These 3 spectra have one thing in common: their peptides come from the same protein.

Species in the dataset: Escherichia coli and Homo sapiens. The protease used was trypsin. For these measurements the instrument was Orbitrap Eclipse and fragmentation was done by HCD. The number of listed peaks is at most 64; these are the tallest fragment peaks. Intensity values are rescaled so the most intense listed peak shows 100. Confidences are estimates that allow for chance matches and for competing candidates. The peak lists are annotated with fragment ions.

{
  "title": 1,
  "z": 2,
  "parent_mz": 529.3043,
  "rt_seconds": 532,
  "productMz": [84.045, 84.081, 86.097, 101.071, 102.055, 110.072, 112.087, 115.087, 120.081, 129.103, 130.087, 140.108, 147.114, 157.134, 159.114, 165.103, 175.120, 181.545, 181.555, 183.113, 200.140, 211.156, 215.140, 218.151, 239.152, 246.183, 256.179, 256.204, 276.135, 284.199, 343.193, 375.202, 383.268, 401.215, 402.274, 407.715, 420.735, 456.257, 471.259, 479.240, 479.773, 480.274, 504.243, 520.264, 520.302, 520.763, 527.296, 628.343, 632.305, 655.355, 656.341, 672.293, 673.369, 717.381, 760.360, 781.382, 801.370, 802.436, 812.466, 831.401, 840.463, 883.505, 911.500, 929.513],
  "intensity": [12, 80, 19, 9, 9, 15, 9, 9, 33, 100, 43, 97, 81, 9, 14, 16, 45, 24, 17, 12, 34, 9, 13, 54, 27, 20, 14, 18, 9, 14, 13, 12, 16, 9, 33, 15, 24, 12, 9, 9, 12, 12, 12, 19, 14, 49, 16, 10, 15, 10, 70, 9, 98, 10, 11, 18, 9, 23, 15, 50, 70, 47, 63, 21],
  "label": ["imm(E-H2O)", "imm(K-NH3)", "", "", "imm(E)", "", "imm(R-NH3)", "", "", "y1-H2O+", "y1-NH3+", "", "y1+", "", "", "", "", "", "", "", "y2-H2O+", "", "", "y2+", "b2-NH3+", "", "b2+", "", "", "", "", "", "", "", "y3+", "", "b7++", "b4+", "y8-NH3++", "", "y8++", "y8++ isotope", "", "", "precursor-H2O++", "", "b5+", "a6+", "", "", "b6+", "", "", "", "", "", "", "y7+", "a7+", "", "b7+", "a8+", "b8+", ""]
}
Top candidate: VREAAEK[Propionyl]AK
ID confidence: 90%

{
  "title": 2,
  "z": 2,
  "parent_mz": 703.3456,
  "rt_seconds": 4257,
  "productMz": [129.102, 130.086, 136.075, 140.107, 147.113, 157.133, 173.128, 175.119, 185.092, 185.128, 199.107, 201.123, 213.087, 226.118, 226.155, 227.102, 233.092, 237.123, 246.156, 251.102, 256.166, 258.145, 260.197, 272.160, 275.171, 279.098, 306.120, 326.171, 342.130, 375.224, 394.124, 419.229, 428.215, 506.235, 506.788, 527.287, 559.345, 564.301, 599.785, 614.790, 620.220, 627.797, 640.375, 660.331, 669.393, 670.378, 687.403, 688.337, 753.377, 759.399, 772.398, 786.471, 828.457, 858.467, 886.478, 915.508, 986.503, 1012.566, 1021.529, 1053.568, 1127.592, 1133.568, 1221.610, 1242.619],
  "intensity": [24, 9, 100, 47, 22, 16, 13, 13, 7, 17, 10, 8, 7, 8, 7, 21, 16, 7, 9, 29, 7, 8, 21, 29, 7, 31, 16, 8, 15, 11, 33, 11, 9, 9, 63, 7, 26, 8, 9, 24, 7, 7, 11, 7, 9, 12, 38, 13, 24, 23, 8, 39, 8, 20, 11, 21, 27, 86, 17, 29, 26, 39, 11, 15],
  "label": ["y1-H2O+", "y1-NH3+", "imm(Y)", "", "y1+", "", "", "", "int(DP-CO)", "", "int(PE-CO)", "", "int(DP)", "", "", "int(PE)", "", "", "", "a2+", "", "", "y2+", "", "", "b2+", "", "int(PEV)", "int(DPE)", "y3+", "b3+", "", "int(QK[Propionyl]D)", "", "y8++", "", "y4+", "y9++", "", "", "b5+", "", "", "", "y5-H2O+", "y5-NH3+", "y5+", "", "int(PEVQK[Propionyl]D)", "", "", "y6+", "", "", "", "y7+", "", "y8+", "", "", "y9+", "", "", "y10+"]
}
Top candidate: YDDPEVQK[Propionyl]DIK
ID confidence: 90%

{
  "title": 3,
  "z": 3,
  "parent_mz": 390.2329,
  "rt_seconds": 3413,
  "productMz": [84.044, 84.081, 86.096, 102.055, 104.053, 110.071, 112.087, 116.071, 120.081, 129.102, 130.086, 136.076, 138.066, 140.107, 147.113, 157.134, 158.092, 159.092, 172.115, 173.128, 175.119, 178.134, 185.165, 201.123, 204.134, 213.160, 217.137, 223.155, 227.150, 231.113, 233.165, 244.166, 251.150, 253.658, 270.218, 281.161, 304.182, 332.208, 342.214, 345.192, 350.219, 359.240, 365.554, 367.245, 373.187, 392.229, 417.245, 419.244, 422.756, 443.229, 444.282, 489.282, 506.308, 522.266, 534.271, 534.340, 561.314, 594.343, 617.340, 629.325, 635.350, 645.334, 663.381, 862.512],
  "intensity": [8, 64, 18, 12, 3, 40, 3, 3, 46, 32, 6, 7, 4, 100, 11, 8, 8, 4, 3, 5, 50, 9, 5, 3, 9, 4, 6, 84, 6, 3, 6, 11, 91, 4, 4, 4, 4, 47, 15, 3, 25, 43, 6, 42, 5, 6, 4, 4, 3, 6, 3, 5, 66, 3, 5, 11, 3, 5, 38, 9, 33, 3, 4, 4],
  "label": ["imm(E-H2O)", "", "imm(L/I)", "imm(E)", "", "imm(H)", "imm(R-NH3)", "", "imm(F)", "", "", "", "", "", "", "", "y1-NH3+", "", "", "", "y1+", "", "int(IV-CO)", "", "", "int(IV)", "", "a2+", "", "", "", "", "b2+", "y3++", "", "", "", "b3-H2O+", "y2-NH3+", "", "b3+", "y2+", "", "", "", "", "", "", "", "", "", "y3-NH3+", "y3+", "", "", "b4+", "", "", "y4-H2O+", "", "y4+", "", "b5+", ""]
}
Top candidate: HIVK[Propionyl]EFK[Propionyl]R
ID confidence: 90%

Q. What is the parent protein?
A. Stress-70 protein, mitochondrial (HSPA9, P38646, Homo sapiens).

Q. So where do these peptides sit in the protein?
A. YDDPEVQKDIK (128-138), HIVKEFKR (285-292), VREAAEKAK (308-316).

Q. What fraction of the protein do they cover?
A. The peptides cover 28 of the 679 residues, i.e. 4%.